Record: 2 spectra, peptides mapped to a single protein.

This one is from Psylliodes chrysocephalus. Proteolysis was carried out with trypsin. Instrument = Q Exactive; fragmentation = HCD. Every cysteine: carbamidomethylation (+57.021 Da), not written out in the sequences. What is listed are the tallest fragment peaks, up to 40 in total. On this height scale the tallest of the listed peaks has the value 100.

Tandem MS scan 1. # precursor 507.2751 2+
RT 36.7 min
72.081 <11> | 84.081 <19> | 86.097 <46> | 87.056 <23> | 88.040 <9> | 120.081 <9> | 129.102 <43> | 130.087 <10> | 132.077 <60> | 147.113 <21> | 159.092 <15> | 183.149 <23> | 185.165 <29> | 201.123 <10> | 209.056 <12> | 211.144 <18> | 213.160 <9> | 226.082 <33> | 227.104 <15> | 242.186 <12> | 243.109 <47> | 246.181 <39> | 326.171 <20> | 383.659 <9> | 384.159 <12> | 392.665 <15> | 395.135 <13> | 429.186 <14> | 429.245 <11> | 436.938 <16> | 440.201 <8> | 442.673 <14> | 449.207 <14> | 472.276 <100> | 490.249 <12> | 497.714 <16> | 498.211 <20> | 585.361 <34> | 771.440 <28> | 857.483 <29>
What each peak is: [(72.081, "imm V"), (84.081, "imm K-NH3"), (86.097, "imm L/I"), (87.056, "a1"), (129.102, "y1-H2O"), (130.087, "y1-NH3"), (147.113, "y1"), (159.092, "imm W"), (183.149, "int. LP-CO"), (211.144, "int. LP"), (226.082, "b2-NH3"), (227.104, "int. PE"), (243.109, "b2"), (246.181, "y2"), (326.171, "int. PEV"), (429.186, "b3"), (472.276, "y4"), (585.361, "y5"), (771.440, "y6")]
ID: NQWLPEVK
How sure: 99%

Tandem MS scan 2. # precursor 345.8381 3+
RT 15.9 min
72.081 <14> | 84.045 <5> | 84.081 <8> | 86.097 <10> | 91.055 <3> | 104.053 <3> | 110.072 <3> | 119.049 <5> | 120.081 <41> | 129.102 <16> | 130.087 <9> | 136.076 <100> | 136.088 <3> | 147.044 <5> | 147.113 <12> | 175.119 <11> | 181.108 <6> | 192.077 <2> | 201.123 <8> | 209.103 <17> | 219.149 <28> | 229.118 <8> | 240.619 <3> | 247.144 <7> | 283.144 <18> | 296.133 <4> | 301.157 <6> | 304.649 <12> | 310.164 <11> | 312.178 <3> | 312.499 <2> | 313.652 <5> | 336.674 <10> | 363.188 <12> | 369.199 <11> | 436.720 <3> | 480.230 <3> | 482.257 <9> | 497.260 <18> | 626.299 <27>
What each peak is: [(72.081, "imm V"), (84.045, "imm E-H2O"), (110.072, "imm H"), (120.081, "imm F"), (136.076, "imm Y"), (175.119, "y1"), (201.123, "int. VE-CO"), (219.149, "int. FV-CO"), (229.118, "int. VE"), (240.619, "y4-NH3 2+"), (247.144, "int. FV"), (283.144, "a2"), (304.649, "y5-H2O 2+"), (312.178, "y2"), (313.652, "y5 2+"), (363.188, "y6 2+"), (369.199, "y3"), (436.720, "y7 2+"), (480.230, "y4-NH3"), (497.260, "y4"), (626.299, "y5")]
ID: YFVEQGHR
How sure: 99%

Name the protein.
Aspartate aminotransferase (PSYICH_LOCUS13423, A0A9P0D3T5).

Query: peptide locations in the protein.
YFVEQGHR (257-264), NQWLPEVK (332-339).

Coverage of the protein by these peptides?
16 out of 424 residues (4%).